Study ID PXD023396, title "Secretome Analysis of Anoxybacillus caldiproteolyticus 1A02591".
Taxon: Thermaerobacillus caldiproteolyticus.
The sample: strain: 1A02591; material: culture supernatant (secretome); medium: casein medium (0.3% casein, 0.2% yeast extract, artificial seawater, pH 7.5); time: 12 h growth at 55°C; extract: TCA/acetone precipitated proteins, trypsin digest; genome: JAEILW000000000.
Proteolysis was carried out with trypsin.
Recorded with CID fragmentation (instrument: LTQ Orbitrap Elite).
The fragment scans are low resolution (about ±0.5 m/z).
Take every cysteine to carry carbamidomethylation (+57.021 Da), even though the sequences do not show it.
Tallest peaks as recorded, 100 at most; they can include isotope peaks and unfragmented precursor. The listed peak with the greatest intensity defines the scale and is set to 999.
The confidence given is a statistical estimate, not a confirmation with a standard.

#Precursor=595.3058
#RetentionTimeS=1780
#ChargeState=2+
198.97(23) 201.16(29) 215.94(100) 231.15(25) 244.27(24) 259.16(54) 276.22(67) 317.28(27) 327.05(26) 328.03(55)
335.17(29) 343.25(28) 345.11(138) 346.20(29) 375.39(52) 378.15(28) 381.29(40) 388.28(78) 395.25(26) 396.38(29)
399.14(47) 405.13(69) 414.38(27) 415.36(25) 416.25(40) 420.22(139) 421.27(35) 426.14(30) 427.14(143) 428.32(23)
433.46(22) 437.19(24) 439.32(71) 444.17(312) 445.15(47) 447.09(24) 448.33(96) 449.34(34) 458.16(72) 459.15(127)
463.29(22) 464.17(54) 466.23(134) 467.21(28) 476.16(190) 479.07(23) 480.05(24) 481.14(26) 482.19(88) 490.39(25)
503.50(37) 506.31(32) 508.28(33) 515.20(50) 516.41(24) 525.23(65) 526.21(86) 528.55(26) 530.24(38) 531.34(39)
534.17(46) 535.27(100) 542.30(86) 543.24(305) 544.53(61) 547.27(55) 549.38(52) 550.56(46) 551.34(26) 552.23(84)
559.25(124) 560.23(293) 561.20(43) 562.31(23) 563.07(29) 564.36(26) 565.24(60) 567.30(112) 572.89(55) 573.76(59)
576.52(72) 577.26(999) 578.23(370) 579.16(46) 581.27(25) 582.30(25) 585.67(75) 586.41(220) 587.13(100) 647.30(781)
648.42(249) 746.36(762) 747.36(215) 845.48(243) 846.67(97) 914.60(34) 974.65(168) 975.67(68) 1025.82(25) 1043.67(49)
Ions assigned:
m/z 276.22: y2 +EK
m/z 647.30: y6
m/z 746.36: y7 +V
m/z 845.48: y8 +V
m/z 974.65: y9 +E
m/z 215.94: b2 +TN
m/z 345.11: b3 +E
m/z 444.17: b4 +V
m/z 543.24: b5 +V
m/z 198.97: b2-NH3
m/z 327.05: b3-H2O
m/z 328.03: b3-NH3
m/z 426.14: b4-H2O
m/z 427.14: b4-NH3
m/z 525.23: b5-H2O
m/z 526.21: b5-NH3
m/z 582.30: b6-H2O
m/z 416.25: a4
m/z 586.41: precursor-H2O++
m/z 428.32: b4-NH3 M+1
m/z 445.15: b4 M+1
m/z 648.42: y6 M+1
m/z 747.36: y7 M+1
m/z 846.67: y8 M+1
m/z 975.67: y9 M+1
Peptide candidates: {"TNEVVGSQVEK": 0.99}
Molecular formula: C49H84N14O20
Bond coverage: 5 of 10
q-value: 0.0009
Neutral mass: 1188.597 Da